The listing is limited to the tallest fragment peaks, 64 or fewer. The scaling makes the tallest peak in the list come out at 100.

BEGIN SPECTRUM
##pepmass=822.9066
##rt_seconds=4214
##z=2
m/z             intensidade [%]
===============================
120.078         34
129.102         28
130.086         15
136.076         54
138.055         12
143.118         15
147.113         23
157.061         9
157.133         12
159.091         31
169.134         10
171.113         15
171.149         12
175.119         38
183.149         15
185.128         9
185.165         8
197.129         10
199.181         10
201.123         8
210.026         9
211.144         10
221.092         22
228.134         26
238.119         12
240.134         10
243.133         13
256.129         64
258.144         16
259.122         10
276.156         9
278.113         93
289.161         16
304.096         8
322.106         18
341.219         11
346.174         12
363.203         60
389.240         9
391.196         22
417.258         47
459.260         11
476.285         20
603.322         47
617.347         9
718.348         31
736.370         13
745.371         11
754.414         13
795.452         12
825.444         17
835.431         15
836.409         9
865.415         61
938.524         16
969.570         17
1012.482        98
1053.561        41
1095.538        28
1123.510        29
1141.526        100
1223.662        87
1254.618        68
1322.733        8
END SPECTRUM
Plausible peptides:
1) YGGLLEFFDADKNR	99%
PTMs: none | Theoretical neutral mass: 1643.7944 Da | Share of listed intensity explained: 53% | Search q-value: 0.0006 | Source protein: Methane monooxygenase (MELA_02441, A0A564ZMG2) | Organism: Candidatus Methylomirabilis | Neutral mass: 1643.799 Da
Annotated peaks:
136.076  immonium Y
143.118  GL-28 internal
171.113  GL internal
175.119  y1
221.092  b2
228.134  GGL internal
243.133  LE internal
278.113  b3
289.161  y2
341.219  GGLL internal
363.203  a4
391.196  b4
417.258  y3
603.322  y5
718.348  y6
865.415  y7
1012.482  y8
1123.510  y9-18
1141.526  y9
1254.618  y10

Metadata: The specimen is from Candidatus Methylomirabilis lanthanidiphila. Experimental condition: material: enriched S-layer patches from bioreactor enrichment culture; medium: nitrite mineral medium with methane; extract: S-layer enrichment (SDS boiling, ultracentrifugation). Proteins were cut into peptides with trypsin. Data were collected on Q Exactive.